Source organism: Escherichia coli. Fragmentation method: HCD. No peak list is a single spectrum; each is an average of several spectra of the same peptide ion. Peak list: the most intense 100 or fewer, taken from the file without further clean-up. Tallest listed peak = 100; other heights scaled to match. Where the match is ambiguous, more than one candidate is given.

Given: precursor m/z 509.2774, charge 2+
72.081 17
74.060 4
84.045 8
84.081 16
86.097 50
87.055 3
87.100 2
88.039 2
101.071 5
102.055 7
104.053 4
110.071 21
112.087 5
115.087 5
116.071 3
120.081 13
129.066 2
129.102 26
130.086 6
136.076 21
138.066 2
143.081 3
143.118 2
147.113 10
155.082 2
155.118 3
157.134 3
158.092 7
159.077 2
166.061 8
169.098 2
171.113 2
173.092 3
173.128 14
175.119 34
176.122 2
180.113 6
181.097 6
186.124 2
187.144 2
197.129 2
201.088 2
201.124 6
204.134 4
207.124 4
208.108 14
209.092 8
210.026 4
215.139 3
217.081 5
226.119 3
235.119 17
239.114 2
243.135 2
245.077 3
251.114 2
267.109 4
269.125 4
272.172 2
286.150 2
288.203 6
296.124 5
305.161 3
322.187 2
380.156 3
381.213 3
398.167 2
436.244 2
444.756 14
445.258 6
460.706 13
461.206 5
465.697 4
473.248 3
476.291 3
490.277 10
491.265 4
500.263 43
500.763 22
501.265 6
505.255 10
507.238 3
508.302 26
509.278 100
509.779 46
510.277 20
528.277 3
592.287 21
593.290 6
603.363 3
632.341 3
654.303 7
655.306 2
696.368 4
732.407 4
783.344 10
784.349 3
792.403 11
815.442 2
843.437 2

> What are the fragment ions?
y1: 175.119
y2: 322.187
y4: 490.277
y5: 603.363
y6: 732.407
y7^2: 444.756
b2: 286.150
b4: 528.277
b6: 696.368
b7: 843.437
y1-NH3: 158.092
y2-NH3: 305.161
y4-NH3: 473.248
y7-NH3^2: 436.244
b2-NH3: 269.125
b3-NH3: 398.167
a1: 102.055
a7: 815.442
prec^2: 509.278
imm. E-H2O: 84.045
imm. L/I: 86.097
imm. R-NH3: 112.087
imm. F: 120.081
imm. L/I isotope: 87.100
y1 isotope: 176.122
y7^2 isotope: 445.258
prec^2 isotope: 509.779
prec^2 2nd isotope: 510.277

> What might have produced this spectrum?
#1 ERELPAFR | 99%

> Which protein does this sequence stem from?
Magnesium transport protein CorA (corA, P0ABI4), residues 106 to 113.

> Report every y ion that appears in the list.
y1, y2, y4, y5, y6 and y7.

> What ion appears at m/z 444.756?
m/z 444.756, ion y7^2, the last 7 residues (RELPAFR), charge 2+.